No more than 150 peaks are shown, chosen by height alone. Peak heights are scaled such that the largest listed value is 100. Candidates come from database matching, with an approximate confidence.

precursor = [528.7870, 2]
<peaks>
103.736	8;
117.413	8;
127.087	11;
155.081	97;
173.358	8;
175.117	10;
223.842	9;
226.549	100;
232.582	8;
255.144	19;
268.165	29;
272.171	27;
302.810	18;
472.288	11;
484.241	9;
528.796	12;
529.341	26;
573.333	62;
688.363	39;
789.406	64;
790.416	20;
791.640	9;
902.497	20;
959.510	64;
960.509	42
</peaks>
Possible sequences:
* PGLTDTTVPR (confidence 99%)
Calculated mass: 1055.5611 Da
Matched intensity: 72%
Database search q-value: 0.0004
From protein: Small ribosomal subunit protein eS6 (RPS6, P62753)
Protein's organism: Homo sapiens
Measured neutral mass: 1055.559 Da
Order taken from the database: T7-V8
Peaks accounted for:
- y_1, 175.117
- y_2, 272.171
- y_4, 472.288
- y_5, 573.333
- y_6, 688.363
- y_7, 789.406
- y_8, 902.497
- y_9, 959.510
- b_2, 155.081
- b_3, 268.165
- b_5, 484.241
- y_2-NH3, 255.144
- a_2, 127.087
- y_7 13C, 790.416
- y_9 13C, 960.509

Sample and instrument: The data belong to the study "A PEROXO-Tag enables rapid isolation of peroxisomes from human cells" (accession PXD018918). The biological material was derived from Homo sapiens. Recorded for this sample: strain: HEK293T; material: whole-cell lysate; extract: none (whole-cell digest); pool: Control-PEROXO and HA-PEROXO cells combined, high pH fractionated. The sample was digested using trypsin. The instrument in this experiment was Q Exactive HF-X.